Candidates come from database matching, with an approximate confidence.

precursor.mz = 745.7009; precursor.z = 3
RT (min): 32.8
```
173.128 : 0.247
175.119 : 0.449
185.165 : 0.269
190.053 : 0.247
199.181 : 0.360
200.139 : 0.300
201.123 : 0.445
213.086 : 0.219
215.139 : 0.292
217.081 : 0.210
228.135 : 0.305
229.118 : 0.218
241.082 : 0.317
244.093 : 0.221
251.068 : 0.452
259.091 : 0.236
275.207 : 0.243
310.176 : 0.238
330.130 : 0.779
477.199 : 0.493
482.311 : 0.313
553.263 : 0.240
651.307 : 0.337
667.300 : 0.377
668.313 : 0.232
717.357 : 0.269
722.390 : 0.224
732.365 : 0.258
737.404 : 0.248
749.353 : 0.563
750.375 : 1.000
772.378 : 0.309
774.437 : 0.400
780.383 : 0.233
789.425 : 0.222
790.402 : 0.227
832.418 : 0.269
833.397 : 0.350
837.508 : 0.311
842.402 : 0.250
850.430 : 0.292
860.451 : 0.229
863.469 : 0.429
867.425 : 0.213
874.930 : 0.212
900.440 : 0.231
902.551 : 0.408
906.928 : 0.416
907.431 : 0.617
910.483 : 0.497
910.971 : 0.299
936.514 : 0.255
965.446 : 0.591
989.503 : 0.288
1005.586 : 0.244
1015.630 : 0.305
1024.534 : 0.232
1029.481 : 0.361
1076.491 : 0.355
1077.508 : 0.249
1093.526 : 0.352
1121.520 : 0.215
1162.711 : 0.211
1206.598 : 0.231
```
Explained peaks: 275.207 -> y2 | 850.430 -> y7 | 965.446 -> y8 | 1093.526 -> y9 | 1206.598 -> y10 | 668.313 -> y11 2+ | 732.365 -> y12 2+ | 833.397 -> y14 2+ | 200.139 -> b2 | 772.378 -> b7 | 900.440 -> b8 | 1029.481 -> b9 | 832.418 -> y7-H2O | 1076.491 -> y9-NH3 | 553.263 -> b5-NH3
Best candidate: AKQNQAMQELQDEMDSLKK (fairly confident)
Molecular formula: C91H155N27O34S2 | Theoretical neutral mass: 2234.0671 Da | Mass error: +6.1 ppm | Share of listed intensity explained: 22% | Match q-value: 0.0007 | Neutral mass: 2234.081 Da | Order taken from the database: A1-K2, Q3-Q5, A6-M7, E13-L17

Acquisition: This one is from Pocillopora acuta. Experimental condition: material: whole larvae (pool of 10); time: planula larva. Digestion protease: trypsin. For these measurements the instrument was Q Exactive HF and fragmentation was done by HCD.